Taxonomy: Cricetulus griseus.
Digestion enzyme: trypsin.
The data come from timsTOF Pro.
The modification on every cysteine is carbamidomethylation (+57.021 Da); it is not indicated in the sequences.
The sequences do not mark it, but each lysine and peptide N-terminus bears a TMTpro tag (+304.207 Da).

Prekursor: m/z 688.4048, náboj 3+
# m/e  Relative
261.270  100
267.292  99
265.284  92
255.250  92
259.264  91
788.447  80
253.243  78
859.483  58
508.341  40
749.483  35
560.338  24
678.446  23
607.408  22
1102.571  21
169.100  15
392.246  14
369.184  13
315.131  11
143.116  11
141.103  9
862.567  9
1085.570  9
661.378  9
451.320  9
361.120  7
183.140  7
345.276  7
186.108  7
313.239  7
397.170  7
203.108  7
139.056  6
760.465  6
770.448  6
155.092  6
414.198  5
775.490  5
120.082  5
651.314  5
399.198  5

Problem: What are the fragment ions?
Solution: 788.45 (b_5) | 859.48 (b_6) | 508.34 (y_2) | 749.48 (y_5) | 560.34 (b_3) | 678.45 (y_4) | 607.41 (y_3) | 1102.57 (b_8) | 392.25 (b_1) | 315.13 (internal AQD) | 862.57 (y_6) | 451.32 (y_1) | 414.20 (internal VAQD)

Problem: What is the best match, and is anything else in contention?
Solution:
1. SPAEVAQDVLAAVGK (confident)

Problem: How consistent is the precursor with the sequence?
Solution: Taking 688.4046 as the calculated m/z, the error equals +0.3 ppm.

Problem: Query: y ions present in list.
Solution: y1, y2, y3, y4, y5 and y6.